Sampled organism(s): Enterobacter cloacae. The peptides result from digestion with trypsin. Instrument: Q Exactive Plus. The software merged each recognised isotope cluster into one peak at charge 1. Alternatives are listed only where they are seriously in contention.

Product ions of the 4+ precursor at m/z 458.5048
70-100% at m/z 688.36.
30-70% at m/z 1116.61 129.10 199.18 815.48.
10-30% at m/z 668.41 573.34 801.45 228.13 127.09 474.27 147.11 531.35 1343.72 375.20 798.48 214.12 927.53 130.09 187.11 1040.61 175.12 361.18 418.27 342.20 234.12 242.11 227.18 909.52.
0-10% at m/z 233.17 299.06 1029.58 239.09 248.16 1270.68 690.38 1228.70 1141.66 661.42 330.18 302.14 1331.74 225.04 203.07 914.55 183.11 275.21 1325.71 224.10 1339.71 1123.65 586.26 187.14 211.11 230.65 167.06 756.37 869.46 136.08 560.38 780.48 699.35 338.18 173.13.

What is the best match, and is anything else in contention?
INFIDSTIEHTTALKK
Match confidence: firm, 99%

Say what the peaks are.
[(147.11, "y1"), (275.21, "y2"), (560.38, "y5"), (661.42, "y6"), (798.48, "y7"), (927.53, "y8"), (1040.61, "y9"), (1141.66, "y10"), (1228.70, "y11"), (1343.72, "y12"), (228.13, "b2"), (375.20, "b3"), (129.10, "y1-H2O"), (130.09, "y1-NH3"), (780.48, "y7-H2O"), (909.52, "y8-H2O"), (1123.65, "y10-H2O"), (1325.71, "y12-H2O"), (211.11, "b2-NH3")]

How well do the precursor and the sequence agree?
The m/z should be 458.5045 in theory, so the error is +0.8 ppm.

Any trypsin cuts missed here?
1 altogether: after K15.